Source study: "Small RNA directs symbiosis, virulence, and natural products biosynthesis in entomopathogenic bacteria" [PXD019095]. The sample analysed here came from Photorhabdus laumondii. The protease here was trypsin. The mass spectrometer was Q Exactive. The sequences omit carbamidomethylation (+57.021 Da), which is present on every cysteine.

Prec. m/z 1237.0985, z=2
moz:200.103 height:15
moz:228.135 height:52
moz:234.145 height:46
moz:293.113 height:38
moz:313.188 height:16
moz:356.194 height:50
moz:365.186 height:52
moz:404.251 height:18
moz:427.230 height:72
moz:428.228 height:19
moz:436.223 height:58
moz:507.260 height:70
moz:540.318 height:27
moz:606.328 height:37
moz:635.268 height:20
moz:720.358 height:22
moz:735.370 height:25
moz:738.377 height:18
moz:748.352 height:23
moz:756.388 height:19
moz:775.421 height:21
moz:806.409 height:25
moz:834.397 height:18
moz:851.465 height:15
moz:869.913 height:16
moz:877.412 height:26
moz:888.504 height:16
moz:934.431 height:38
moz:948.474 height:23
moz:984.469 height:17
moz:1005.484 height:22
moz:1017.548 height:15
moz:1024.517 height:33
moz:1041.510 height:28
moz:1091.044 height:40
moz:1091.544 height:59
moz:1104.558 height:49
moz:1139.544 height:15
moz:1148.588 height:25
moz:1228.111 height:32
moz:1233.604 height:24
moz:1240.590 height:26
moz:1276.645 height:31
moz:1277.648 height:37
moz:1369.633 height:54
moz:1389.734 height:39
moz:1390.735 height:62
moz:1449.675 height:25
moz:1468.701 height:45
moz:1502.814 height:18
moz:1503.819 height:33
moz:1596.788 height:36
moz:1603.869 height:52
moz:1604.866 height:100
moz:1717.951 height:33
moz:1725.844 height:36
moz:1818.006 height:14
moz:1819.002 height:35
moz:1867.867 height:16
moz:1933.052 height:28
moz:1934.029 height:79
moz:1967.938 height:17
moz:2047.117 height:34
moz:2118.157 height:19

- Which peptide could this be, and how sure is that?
  YEVGEGIEKVETDFAAEVAAMSK [0.99]

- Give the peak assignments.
  234.145 is y2 | 365.186 is y3 | 436.223 is y4 | 507.260 is y5 | 606.328 is y6 | 735.370 is y7 | 806.409 is y8 | 1024.517 is y10 | 1139.544 is y11 | 1240.590 is y12 | 1369.633 is y13 | 1468.701 is y14 | 1725.844 is y16 | 948.474 is y18²⁺ | 1041.510 is y20²⁺ | 1091.044 is y21²⁺ | 293.113 is b2 | 635.268 is b6 | 748.352 is b7 | 1005.484 is b9 | 1104.558 is b10 | 1233.604 is b11 | 1449.675 is b13 | 834.397 is b15²⁺ | 869.913 is b16²⁺ | 1867.867 is b17 | 934.431 is b17²⁺ | 720.358 is a7 | 1091.544 is y21²⁺ isotope
Looks chimeric with: VQQAIDTITLLQMEIEELKEK (2+), giving 228.135 is b2 | 356.194 is b3 | 404.251 is y3 | 427.230 is b4 | 540.318 is b5 | 756.388 is b7 | 775.421 is y6 | 888.504 is y7 | 1017.548 is y8 | 1148.588 is y9 | 1276.645 is y10 | 1389.734 is y11 | 1502.814 is y12 | 1603.869 is y13 | 1818.006 is y15